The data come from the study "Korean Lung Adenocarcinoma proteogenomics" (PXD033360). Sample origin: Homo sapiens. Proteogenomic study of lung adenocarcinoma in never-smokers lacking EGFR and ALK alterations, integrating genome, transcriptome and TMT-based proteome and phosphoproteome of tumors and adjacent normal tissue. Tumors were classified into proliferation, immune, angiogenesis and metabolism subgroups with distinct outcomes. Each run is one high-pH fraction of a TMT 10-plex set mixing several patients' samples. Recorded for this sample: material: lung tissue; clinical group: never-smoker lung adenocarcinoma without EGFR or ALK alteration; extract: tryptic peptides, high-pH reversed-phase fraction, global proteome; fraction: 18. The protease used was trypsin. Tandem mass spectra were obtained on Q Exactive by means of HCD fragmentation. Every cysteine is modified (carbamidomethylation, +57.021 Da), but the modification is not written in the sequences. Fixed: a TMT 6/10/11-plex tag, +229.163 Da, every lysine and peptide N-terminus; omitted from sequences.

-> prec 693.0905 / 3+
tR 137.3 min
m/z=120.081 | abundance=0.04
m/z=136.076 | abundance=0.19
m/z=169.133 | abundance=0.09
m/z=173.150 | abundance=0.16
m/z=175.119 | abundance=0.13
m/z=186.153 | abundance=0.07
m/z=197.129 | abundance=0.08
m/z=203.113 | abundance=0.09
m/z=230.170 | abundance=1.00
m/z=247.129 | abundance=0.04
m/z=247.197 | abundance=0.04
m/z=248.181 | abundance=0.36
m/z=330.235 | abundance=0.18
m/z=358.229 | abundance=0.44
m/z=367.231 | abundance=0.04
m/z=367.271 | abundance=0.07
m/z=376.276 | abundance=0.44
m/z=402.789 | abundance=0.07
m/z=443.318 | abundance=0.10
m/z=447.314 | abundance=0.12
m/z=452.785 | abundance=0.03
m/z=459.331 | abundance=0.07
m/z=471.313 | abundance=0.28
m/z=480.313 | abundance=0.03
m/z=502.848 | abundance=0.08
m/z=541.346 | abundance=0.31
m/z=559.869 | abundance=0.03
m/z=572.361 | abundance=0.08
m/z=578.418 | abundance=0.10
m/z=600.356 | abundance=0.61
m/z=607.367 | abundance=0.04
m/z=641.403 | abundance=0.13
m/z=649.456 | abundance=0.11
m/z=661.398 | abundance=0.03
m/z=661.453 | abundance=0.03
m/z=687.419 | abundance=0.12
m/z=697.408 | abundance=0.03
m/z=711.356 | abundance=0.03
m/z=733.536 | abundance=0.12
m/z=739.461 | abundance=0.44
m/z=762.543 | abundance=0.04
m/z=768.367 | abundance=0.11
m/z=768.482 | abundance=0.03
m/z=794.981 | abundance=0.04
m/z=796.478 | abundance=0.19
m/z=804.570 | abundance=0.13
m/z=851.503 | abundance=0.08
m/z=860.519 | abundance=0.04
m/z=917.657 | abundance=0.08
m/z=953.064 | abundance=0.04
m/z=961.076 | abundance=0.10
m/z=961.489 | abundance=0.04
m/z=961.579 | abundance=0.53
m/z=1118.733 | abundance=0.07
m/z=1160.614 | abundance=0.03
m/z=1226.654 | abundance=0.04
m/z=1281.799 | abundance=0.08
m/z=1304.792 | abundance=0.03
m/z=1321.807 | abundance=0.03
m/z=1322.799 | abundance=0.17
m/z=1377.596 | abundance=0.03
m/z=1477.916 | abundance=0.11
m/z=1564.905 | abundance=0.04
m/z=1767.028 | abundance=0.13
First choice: QLEPVYNSLAKK (99%)
PTMs: only the fixed ones
Theoretical neutral mass: 2076.2552 Da
Error: -2.6 ppm
Matched intensity: 64%
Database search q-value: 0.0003
From protein: Protein disulfide-isomerase A4 (PDIA4, P13667)
Observed mass: 2076.250 Da
Order not fixed by the main ion series: none
Identified fragments: cleaved tag at 230.17; b3 at 600.36; y9^2+ at 739.46; y1 at 376.28; b1 at 358.23; b2 at 471.31; Y immonium at 136.08; b5 at 796.48; a1 at 330.24; y7^2+ at 641.40; y3 at 804.57; y2 at 733.54; p-NH3^3+ at 687.42; y9 at 1477.92; a2 at 443.32; internal PV-CO at 169.13; y4 at 917.66; b11^2+ at 851.50; y7 at 1281.80; internal PV at 197.13; y5^2+ at 502.85; a3 at 572.36; y4^2+ at 459.33; y6 at 1118.73; y3^2+ at 402.79; y2^2+ at 367.27; y10-H2O^2+ at 794.98; y11^2+ at 860.52; y6^2+ at 559.87; b4 at 697.41; a5 at 768.48; b8 at 1160.61